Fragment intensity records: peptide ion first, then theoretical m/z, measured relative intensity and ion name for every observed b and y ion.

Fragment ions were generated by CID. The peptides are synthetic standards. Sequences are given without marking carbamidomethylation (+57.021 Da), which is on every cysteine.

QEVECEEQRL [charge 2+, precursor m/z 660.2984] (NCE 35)
258.1085 19 b2
288.2030 41 y2
357.1768 17 b3
416.2616 85 y3
417.6924 9 y6 2+
482.2137 35 y7 2+
486.2195 15 b4
531.7479 51 y8 2+
545.3042 64 y4
594.7511 76 b9 2+
596.2692 65 y9 2+
674.3468 47 y5
775.2927 7 b6
834.3774 100 y6
904.3353 11 b7
963.4200 56 y7
1062.4884 25 y8
1188.4950 4 b9
1191.5310 6 y9

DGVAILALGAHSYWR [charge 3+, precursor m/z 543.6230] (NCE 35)
173.0557 2 b2
175.1190 1 y1
181.1028 1 y2 2+
272.1241 9 b3
306.1505 1 y4 2+
343.1612 11 b4
361.1983 2 y2
374.6799 2 y5 2+
410.1985 8 y6 2+
438.7092 28 y7 2+
456.2453 18 b5
495.2512 14 y8 2+
524.2616 14 y3
530.7698 30 y9 2+
553.3036 1 b12 2+
569.3293 6 b6
587.3118 93 y10 2+
611.2936 3 y4
634.8353 1 b13 2+
640.3665 4 b7
643.8538 77 y11 2+
679.3724 100 y12 2+
728.9066 7 y13 2+
748.3525 2 y5
753.4505 5 b8
757.4174 5 y14 2+
810.4720 1 b9
819.3896 5 y6
876.4111 2 y7
881.5091 3 b10
989.4952 1 y8
1060.5323 1 y9
1105.6000 1 b12

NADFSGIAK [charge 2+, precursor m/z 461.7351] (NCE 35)
147.1128 1 y1
186.0873 31 b2
218.1499 5 y2
301.1143 6 b3
311.6816 1 y6 2+
331.2340 1 y3
369.1951 1 y7 2+
388.2554 4 y4
404.7136 4 y8 2+
448.1827 5 b4
475.2875 12 y5
535.2147 2 b5
592.2361 1 b6
622.3559 32 y6
705.3203 4 b7
737.3828 100 y7
776.3574 2 b8
808.4199 5 y8

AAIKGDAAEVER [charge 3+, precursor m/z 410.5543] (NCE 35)
143.0815 11 b2
175.1190 19 y1
202.1186 11 y3 2+
221.1446 1 b5 2+
256.1656 4 b3
266.6399 17 y4 2+
278.6581 1 b6 2+
302.1585 14 y5 2+
304.1616 41 y2
314.1767 6 b7 2+
337.6770 1 y6 2+
349.6952 48 b8 2+
384.2605 2 b4
395.1905 1 y7 2+
403.2299 100 y3
414.2165 2 b9 2+
423.7012 1 y8 2+
441.2820 1 b5
463.7507 14 b10 2+
487.7487 4 y9 2+
528.2720 4 b11 2+
532.2725 80 y4
544.2908 51 y10 2+
556.3090 6 b6
579.8093 6 y11 2+
603.3097 4 y5
627.3461 54 b7
674.3468 1 y6
698.3832 40 b8
827.4258 17 b9
846.3952 1 y8
926.4942 1 b10

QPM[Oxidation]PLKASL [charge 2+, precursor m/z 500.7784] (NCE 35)
219.1339 28 y2
226.1186 2 b2
266.1787 1 y5 2+
290.1711 26 y3
314.7050 1 y6 2+
356.1965 70 b6 2+
373.1540 2 b3
388.2227 52 y7 2+
391.7151 2 b7 2+
418.2660 100 y4
435.2311 13 b8 2+
436.7491 4 y8 2+
531.3501 3 y5
583.2908 1 b5
628.4028 93 y6
711.3858 1 b6
775.4382 8 y7
782.4229 1 b7
869.4550 1 b8
872.4910 1 y8

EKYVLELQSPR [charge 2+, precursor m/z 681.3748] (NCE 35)
258.1448 11 b2
272.1717 10 y2
317.1840 1 b5 2+
359.2037 30 y3
365.1981 1 y6 2+
421.2082 23 b3
438.2473 1 b7 2+
471.2744 1 y8 2+
487.2623 28 y4
502.2766 18 b8 2+
520.2766 21 b4
545.7926 1 b9 2+
552.8060 2 y9 2+
594.3190 1 b10 2+
600.3464 48 y5
616.8535 15 y10 2+
633.3607 12 b5
729.3890 69 y6
762.4033 8 b6
842.4730 100 y7
875.4873 8 b7
941.5414 52 y8
1003.5459 15 b8
1090.5779 6 b9
1104.6047 60 y9
1187.6306 1 b10
1232.6997 1 y10

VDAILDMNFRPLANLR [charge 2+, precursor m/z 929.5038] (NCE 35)
286.1397 1 b3
288.2030 1 y2
399.2238 1 b4
402.2459 1 y3
473.2831 1 y4
512.3079 1 b5
550.8198 1 y9 2+
586.3671 1 y5
588.2975 1 b10 2+
616.3400 51 y10 2+
627.3348 1 b6
636.8239 1 b11 2+
673.8535 3 y11 2+
683.4199 15 y6
728.8845 1 b13 2+
730.3956 2 y12 2+
786.9376 2 y13 2+
822.4561 100 y14 2+
839.5210 1 y7
842.4480 1 b15 2+
879.9696 1 y15 2+
986.5894 1 y8
1019.4866 2 b9
1100.6323 1 y9
1175.5878 7 b10
1231.6729 1 y10
1346.6997 1 y11
1385.7246 1 b12
1456.7617 1 b13
1459.7838 1 y12
1570.8046 2 b14
1683.8887 3 b15

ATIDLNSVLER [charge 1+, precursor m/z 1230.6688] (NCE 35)
401.2031 3 b4
417.2456 3 y3
514.2871 1 b5
516.3140 4 y4
603.3461 5 y5
628.3301 1 b6
715.3621 1 b7
717.3890 2 y6
814.4305 11 b8
830.4730 100 y7
927.5146 2 b9
945.5000 3 y8
1056.5571 1 b10
1058.5841 1 y9

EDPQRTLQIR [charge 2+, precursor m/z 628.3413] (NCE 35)
175.1190 1 y1
245.0768 1 b2
288.2030 1 y2
342.1296 1 b3
364.1721 1 b6 2+
393.7509 1 y6 2+
416.2616 1 y3
420.7141 1 b7 2+
457.7802 1 y7 2+
484.7434 1 b8 2+
506.3065 100 y8 2+
529.3456 1 y4
541.2855 1 b9 2+
563.8200 5 y9 2+
630.3933 1 y5
727.3369 1 b6
786.4944 1 y6
840.4210 1 b7
914.5530 1 y7
968.4796 1 b8
1011.6058 1 y8
1081.5636 1 b9
1126.6327 1 y9

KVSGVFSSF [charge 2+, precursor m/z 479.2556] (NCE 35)
166.0863 21 y1
186.6157 1 b4 2+
228.1707 4 b2
236.1499 1 b5 2+
253.1183 26 y2
315.2027 4 b3
340.1503 15 y3
353.2001 1 b7 2+
372.2242 1 b4
396.7162 3 b8 2+
471.2926 100 b5
487.2187 38 y4
586.2871 1 y5
618.3610 29 b6
643.3086 4 y6
705.3930 20 b7
730.3406 10 y7
792.4250 38 b8
829.4091 1 y8

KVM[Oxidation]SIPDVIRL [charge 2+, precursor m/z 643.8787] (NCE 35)
228.1707 2 b2
288.1647 2 b5 2+
288.2030 2 y2
308.1949 1 y5 2+
356.7213 1 y6 2+
375.2061 2 b3
394.2046 1 b7 2+
401.2871 3 y3
413.2633 1 y7 2+
462.2381 1 b4
500.2808 36 b9 2+
500.3555 36 y4
530.2970 7 y9 2+
575.3221 19 b5
578.3314 17 b10 2+
579.8312 3 y10 2+
615.3824 8 y5
672.3749 1 b6
712.4352 100 y6
787.4019 18 b7
825.5193 7 y7
886.4703 2 b8
912.5513 19 y8
999.5543 2 b9
1059.5867 17 y9
1155.6554 1 b10
1158.6552 9 y10

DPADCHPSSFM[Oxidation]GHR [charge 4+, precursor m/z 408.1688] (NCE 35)
172.7498 1 y4 3+
175.1190 2 y1
185.1033 11 y3 2+
213.0870 6 b2
258.6210 2 y4 2+
279.7939 1 y7 3+
284.1241 5 b3
312.1448 22 y8 3+
312.1779 22 y2
332.1552 1 y5 2+
348.6239 2 b6 2+
357.8311 7 y9 3+
369.1993 8 y3
375.6712 1 y6 2+
397.1503 1 b7 2+
411.1747 4 y10 3+
419.1872 1 y7 2+
440.6663 1 b8 2+
449.5170 32 y11 3+
467.7136 17 y8 2+
473.1960 100 y12 3+
484.1823 2 b9 2+
485.8521 2 b13 3+
505.5470 8 y13 3+
516.2347 2 y4
536.2431 2 y9 2+
557.7166 3 b10 2+
559.1817 1 b5
616.2584 3 y10 2+
631.2343 1 b11 2+
663.3032 1 y5
673.7719 1 y11 2+
696.2406 2 b6
709.2904 1 y12 2+
728.2744 1 b13 2+
750.3351 1 y6
757.8168 1 y13 2+
837.3672 1 y7
934.4200 1 y8
967.3574 1 b9
1114.4258 1 b10

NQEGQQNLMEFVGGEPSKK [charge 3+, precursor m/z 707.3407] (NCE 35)
230.1499 1 y4 2+
243.1088 5 b2
275.2078 1 y2
323.1819 1 y6 2+
362.2398 1 y3
372.1514 5 b3
401.2269 1 y8 2+
429.1729 1 b4
459.2926 4 y4
474.7611 1 y9 2+
539.2824 4 y10 2+
557.2314 3 b5
588.3351 4 y5
604.8026 4 y11 2+
645.3566 6 y6
661.3447 5 y12 2+
685.2900 23 b6
702.3781 3 y7
782.3954 7 y14 2+
799.3329 3 b7
801.4465 4 y8
874.9354 58 y16 2+
912.4170 4 b8
939.4567 100 y17 2+
948.5149 3 y9
987.4547 2 b18 2+
1003.4860 5 y18 2+
1043.4575 1 b9
1077.5575 1 y10
1172.5001 2 b10
1208.5980 1 y11
1319.5685 1 b11
1321.6820 1 y12